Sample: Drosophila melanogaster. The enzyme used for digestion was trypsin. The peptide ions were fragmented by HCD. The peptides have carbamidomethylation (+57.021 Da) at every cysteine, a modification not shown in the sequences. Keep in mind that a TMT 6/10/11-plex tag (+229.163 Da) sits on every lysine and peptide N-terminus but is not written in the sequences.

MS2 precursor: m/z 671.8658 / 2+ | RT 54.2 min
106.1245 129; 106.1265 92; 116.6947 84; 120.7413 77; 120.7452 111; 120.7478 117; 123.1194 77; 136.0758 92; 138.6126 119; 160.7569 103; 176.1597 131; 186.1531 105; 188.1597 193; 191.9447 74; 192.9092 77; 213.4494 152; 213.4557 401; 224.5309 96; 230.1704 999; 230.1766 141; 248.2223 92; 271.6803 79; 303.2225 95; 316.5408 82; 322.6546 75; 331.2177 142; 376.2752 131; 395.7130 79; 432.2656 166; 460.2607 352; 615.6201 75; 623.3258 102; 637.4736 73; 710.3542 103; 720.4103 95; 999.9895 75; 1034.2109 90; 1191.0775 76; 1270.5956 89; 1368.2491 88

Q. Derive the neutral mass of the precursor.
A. The calculation (m/z − 1.00728) × 2 returns 1341.717 Da.

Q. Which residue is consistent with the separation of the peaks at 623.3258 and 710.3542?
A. Gap 87.0284: serine (S), residue mass 87.0320.

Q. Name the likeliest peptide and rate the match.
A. TEYSQEK
Match probability: 0.95

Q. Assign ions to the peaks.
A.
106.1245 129 [unknown]; 106.1265 92 [unknown]; 116.6947 84 [unknown]; 120.7413 77 [unknown]; 120.7452 111 [unknown]; 120.7478 117 [unknown]; 123.1194 77 [unknown]; 136.0758 92 [imm. Y]; 138.6126 119 [unknown]; 160.7569 103 [unknown]; 176.1597 131 [unknown]; 186.1531 105 [unknown]; 188.1597 193 [unknown]; 191.9447 74 [unknown]; 192.9092 77 [unknown]; 213.4494 152 [unknown]; 213.4557 401 [unknown]; 224.5309 96 [unknown]; 230.1704 999 [tag ion]; 230.1766 141 [unknown]; 248.2223 92 [unknown]; 271.6803 79 [unknown]; 303.2225 95 [a1]; 316.5408 82 [unknown]; 322.6546 75 [unknown]; 331.2177 142 [b1]; 376.2752 131 [y1]; 395.7130 79 [unknown]; 432.2656 166 [a2]; 460.2607 352 [b2]; 615.6201 75 [unknown]; 623.3258 102 [b3]; 637.4736 73 [unknown]; 710.3542 103 [b4]; 720.4103 95 [y4]; 999.9895 75 [unknown]; 1034.2109 90 [unknown]; 1191.0775 76 [unknown]; 1270.5956 89 [unknown]; 1368.2491 88 [unknown]

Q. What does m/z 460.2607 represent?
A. m/z 460.2607 is assigned as b2, that is, the first 2 residues (TE), charge 1+.

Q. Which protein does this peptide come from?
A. tRNA (adenine(58)-N(1))-methyltransferase non-catalytic subunit TRM6 (Trmt6, Q8MS69), residues 146 to 152.

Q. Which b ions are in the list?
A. b1, b2, b3 and b4.

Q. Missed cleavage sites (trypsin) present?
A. Missed sites: 0.